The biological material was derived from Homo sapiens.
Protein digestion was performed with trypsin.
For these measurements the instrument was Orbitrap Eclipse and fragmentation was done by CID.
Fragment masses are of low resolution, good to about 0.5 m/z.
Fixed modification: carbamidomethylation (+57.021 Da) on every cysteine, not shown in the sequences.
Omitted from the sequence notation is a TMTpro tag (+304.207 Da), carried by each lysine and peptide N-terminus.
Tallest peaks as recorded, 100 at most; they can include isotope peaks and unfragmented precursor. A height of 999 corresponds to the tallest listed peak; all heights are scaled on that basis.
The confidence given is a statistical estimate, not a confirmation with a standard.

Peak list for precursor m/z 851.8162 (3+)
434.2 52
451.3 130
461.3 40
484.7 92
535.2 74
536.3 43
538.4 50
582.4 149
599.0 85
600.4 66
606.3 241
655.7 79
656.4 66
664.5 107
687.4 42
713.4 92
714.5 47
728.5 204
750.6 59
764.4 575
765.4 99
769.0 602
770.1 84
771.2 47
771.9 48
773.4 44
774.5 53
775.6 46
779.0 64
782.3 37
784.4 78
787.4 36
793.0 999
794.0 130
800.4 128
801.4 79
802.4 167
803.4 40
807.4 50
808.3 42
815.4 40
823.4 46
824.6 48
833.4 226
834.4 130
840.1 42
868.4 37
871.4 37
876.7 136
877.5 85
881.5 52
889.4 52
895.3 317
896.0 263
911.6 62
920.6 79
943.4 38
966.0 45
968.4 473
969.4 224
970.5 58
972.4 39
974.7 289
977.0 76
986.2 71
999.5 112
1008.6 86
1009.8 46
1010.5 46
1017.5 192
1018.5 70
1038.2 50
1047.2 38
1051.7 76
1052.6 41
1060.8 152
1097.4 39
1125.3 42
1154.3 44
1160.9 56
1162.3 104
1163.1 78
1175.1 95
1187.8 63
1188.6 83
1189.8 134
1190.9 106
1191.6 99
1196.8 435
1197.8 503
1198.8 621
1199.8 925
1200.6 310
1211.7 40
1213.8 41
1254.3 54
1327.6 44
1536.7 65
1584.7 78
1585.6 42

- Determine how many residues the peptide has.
  It has 15 residues.

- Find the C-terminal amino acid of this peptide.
  It is lysine (K).

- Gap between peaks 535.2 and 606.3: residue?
  The residue mass of alanine (A) is 71.0, which matches the gap of 71.1.

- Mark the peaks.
  451.3 (y1); 538.4 (y2); 764.4 (y4); 1196.8 (y5); 599.0 (y5++); 769.0 (y8++); 833.4 (y9++); 876.7 (y10++); 974.7 (y12++); 1060.8 (y14++); 434.2 (b1); 535.2 (b2); 606.3 (b3); 802.4 (b5); 889.4 (b6); 1017.5 (b7); 895.3 (b11++); 1008.6 (b13++); 784.4 (b5-H2O); 871.4 (b6-H2O); 999.5 (b7-H2O or b13-H2O++); 765.4 (y4 13C); 803.4 (b5 13C); 1018.5 (b7 13C)

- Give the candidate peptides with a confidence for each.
  ETAPVSQPENKPESK (firm, 99%)

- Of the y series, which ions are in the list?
  y1, y2, y4, y5, y8, y9, y10, y12 and y14.

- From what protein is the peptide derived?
  BAG family molecular chaperone regulator 3 (BAG3, O95817), residues 310 to 324.